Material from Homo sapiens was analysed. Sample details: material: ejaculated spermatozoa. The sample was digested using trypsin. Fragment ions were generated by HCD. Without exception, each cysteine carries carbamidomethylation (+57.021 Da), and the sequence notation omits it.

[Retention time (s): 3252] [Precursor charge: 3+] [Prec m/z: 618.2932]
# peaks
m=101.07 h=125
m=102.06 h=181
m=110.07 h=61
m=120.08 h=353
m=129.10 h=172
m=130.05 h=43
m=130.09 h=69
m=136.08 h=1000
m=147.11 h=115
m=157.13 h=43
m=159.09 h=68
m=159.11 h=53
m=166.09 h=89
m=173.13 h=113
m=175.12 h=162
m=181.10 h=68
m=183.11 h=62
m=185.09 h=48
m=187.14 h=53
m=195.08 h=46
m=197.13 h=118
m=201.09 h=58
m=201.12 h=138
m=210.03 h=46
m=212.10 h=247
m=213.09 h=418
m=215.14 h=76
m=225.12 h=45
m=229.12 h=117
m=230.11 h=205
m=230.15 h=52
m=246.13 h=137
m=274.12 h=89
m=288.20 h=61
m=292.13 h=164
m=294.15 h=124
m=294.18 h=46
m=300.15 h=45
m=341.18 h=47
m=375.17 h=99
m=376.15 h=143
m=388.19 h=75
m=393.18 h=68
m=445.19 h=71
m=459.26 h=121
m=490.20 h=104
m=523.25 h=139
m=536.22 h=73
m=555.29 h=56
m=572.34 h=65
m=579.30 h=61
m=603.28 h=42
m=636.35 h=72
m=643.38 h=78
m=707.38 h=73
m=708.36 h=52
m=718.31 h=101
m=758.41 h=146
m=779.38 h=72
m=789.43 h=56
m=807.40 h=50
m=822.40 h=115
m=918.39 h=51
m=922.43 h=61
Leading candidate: CLTDLDAEIDALTQM[+15.9949]K (99%)
Mods: oxidation on M15
Molecular formula: C76H129N19O30S2
Calculated monoisotopic mass: 1851.8594 Da
Protein's organism: Homo sapiens
Measured neutral mass: 1851.858 Da
Peak annotations:
147.11	y1 +K
294.15	y2 +M[+15.9949]
523.25	y4 +TQ
636.35	y5 +L
707.38	y6 +A
822.40	y7 +D
274.12	b2 +CL
375.17	b3 +T
490.20	b4 +D
603.28	b5 +L
718.31	b6 +D
918.39	b8 +AE
129.10	y1-H2O
130.09	y1-NH3
230.15	y2-CH4SO
459.26	y4-CH4SO
572.34	y5-CH4SO
643.38	y6-CH4SO
758.41	y7-CH4SO
246.13	a2
101.07	imm Q
102.06	imm E